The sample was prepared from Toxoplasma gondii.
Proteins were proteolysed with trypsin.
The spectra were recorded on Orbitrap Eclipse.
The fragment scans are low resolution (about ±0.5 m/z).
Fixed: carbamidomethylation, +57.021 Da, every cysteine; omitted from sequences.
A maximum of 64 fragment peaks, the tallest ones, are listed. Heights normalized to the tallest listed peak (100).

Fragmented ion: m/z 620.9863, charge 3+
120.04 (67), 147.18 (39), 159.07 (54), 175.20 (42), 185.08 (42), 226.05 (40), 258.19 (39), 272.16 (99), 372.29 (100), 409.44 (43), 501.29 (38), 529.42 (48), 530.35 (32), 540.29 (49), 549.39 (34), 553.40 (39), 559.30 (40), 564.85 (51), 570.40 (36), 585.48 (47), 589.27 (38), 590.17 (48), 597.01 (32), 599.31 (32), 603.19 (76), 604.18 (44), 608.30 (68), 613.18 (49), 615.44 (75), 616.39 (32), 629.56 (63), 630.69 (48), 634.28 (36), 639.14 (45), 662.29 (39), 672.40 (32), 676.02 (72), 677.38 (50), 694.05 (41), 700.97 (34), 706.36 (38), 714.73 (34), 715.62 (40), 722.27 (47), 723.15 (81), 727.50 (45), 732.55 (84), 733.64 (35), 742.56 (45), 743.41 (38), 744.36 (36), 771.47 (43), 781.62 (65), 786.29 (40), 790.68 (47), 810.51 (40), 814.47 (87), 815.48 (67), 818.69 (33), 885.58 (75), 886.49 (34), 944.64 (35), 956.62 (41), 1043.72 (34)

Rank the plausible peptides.
SAIFSGLAASAAAQNEPQK [very high]

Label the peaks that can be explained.
y1: 147.18
y3: 372.29
y4: 501.29
y5: 615.44
y7: 814.47
y8: 885.58
y9: 956.62
y10: 1043.72
y15++: 722.27
b2: 159.07
b3: 272.16
immonium F: 120.04
y5 13C: 616.39
y8 13C: 886.49

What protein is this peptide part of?
Guanylate-binding protein (TGME49_310220, S8G3K6), residues 192 to 210.

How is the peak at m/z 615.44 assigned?
The peak at m/z 615.44 is assigned to y5, which represents the last 5 residues (NEPQK), charge 1+.

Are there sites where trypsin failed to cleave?
There are none.